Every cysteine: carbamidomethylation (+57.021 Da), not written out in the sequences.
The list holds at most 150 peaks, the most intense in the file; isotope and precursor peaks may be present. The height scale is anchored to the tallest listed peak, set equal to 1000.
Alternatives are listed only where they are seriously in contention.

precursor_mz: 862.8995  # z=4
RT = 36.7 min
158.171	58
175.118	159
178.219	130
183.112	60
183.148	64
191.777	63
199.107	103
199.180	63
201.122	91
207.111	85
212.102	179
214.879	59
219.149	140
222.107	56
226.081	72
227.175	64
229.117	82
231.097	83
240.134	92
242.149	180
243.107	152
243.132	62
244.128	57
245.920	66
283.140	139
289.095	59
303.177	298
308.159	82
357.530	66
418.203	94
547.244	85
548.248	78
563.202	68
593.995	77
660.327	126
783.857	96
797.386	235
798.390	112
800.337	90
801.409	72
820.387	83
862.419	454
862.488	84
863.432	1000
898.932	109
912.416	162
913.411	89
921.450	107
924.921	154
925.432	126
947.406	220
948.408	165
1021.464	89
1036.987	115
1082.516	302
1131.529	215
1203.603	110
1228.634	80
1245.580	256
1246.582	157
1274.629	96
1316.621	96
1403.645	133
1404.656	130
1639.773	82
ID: SNEKPEDFIALNQNPNAYSAYGLDHIEDGAR, 99%
Molecular formula: C149H222N42O53
Calculated mass: 3447.5967 Da
Precursor mass error: -8.1 ppm
Bond coverage: 16 of 30
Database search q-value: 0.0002
Source protein: 3'-phosphate/5'-hydroxy nucleic acid ligase (Fjoh_4745, A5FAM4)
Measured neutral mass: 3447.569 Da
Order taken from the database: S1-D7, I9-A10, L11-N14, P15-A17, G22-L23, G29-A30
Identified fragments: 175.118 [y1]; 303.177 [y3]; 418.203 [y4]; 547.244 [y5]; 660.327 [y6]; 797.386 [y7]; 912.416 [y8]; 1082.516 [y10]; 1245.580 [y11]; 1316.621 [y12]; 1403.645 [y13]; 783.857 [y14++]; 924.921 [y17++]; 800.337 [b7]; 947.406 [b8]; 1131.529 [b10]; 201.122 [int. LD-CO]; 212.102 [int. NP]; 229.117 [int. LD]; 243.107 [int. NQ]; 243.132 [int. IE]; 283.140 [int. PNA]; 798.390 [y7 13C]; 913.411 [y8 13C]; 948.408 [b8 13C]; 1246.582 [y11 13C]; 1404.656 [y13 13C]

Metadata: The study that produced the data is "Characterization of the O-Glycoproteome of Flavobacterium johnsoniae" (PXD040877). Sample from Flavobacterium johnsoniae UW101. Sample details: strain: UW101; material: soluble fraction; extract: SDS-PAGE gel bands, trypsin digest. The digestion used trypsin. Measured on Orbitrap Fusion Lumos.